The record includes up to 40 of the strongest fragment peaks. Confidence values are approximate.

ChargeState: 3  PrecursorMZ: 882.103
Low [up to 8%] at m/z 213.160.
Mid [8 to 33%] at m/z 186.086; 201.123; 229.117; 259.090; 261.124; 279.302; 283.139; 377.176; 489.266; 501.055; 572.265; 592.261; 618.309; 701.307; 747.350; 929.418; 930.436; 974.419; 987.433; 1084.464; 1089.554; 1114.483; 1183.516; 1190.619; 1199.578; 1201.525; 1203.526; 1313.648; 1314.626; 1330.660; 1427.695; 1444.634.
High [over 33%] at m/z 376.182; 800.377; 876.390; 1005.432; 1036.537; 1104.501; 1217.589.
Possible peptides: {"KNDDVEVEGQSLLLVEEEEINDK": "99%"}
Mods: none; Share of listed intensity explained: 80%; Backbone bonds with an ion: 15 of 22; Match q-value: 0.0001; Protein: Protein SSD1 (SSD1, P24276); Location: 512-534; Species: Saccharomyces cerevisiae; Neutral mass: 2643.287 Da; Stretches of unproven order: K1-V5, G9-Q10, N21-K23
Annotated peaks:
mz,ion
186.09,internal GQ
201.12,internal SL
213.16,internal LV
229.12,internal VE
259.09,internal EE
376.18,y3
489.27,y4
572.27,b5
592.26,b11-H2O++
618.31,y5
701.31,b6
747.35,y6
800.38,b7
876.39,y7
929.42,b8
987.43,y8-H2O
1005.43,y8
1104.50,y9
1114.48,b10
1183.52,b11-H2O
1199.58,y10-H2O
1201.53,b11
1217.59,y10
1313.65,y11-NH3
1314.63,b12
1330.66,y11
1427.70,b13

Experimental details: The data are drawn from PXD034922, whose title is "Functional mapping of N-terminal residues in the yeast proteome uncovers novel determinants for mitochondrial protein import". The sample originates from Saccharomyces cerevisiae. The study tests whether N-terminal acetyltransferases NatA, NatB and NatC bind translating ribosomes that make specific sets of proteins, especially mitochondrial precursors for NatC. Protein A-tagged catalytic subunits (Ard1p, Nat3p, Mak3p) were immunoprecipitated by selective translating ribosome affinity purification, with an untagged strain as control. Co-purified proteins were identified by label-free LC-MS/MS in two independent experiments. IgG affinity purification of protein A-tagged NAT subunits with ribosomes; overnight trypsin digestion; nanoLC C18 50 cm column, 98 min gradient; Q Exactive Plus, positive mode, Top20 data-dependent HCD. Protease: trypsin. Fragmentation by HCD.